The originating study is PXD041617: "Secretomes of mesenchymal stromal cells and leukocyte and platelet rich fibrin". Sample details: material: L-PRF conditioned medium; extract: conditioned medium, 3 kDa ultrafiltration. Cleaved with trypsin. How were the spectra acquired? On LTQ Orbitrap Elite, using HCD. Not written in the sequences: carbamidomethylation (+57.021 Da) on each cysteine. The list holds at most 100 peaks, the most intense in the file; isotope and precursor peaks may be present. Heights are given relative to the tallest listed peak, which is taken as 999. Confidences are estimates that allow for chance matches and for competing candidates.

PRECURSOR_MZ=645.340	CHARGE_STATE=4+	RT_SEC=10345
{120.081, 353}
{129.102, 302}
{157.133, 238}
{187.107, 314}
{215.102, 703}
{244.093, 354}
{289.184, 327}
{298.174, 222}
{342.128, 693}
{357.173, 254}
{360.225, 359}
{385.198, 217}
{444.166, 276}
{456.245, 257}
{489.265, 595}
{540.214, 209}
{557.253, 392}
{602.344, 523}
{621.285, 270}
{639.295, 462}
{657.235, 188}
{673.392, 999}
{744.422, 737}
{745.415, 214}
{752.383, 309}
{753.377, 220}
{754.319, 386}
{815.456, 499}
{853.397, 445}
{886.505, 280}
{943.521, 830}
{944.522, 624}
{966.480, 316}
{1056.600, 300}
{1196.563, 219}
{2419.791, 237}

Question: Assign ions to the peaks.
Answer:
- y3, 289.184
- y4, 360.225
- y5, 489.265
- y6, 602.344
- y7, 673.392
- y8, 744.422
- y9, 815.456
- y10, 886.505
- y11, 943.521
- y12, 1056.600
- b2, 215.102
- b7, 754.319
- b8, 853.397
- b9, 966.480
- y1-H2O, 129.102
- a2, 187.107
- int. EN, 244.093
- int. PTV, 298.174
- int. DPE, 342.128
- int. NEL, 357.173
- int. PEDPTV, 639.295
- y11 isotope, 944.522

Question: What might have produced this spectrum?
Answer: VDPEDPTVIAENELLGAAAAIEAAAK - high

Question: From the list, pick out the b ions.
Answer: b2, b7, b8 and b9.